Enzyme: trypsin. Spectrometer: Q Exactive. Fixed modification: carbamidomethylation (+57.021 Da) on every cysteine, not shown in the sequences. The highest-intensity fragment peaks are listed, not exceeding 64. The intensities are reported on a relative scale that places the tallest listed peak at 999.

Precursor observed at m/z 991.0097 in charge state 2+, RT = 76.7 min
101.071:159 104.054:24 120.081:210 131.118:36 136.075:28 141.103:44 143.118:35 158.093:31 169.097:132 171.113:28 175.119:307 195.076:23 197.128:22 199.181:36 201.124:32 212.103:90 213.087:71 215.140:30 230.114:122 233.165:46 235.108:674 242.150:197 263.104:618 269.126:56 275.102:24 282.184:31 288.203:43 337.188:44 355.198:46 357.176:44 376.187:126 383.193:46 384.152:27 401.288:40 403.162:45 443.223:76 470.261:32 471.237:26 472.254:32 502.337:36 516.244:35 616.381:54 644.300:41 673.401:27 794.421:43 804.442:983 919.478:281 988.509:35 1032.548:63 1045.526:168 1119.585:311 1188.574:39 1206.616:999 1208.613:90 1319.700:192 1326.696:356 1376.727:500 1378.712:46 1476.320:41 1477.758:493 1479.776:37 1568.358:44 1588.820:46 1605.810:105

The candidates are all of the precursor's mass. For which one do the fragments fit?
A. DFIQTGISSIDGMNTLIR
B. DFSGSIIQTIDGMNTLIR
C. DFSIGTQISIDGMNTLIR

Option A, DFIQTGISSIDGMNTLIR. Matches among the b and y ions: 15 for A, 9 for B and 10 for C.

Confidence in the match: 99%
Explained peaks: 101.07 Q immonium, 104.05 M immonium, 120.08 F immonium, 143.12 int. GI-CO, 158.09 y(1)-NH3, 171.11 int. GI, 175.12 y(1), 197.13 int. TL-H2O, 201.12 int. IS, 212.10 int. QT-H2O, 215.14 int. TL, 230.11 int. QT, 235.11 a(2), 242.15 int. IQ, 263.10 b(2), 288.20 y(2), 376.19 b(3), 401.29 y(3), 502.34 y(4), 616.38 y(5), 644.30 b(6)-H2O, 794.42 y(15)-H2O^2, 804.44 y(7), 919.48 y(8), 1032.55 y(9), 1045.53 b(10)-NH3, 1119.59 y(10), 1206.62 y(11), 1319.70 y(12), 1376.73 y(13), 1477.76 y(14), 1588.82 y(15)-NH3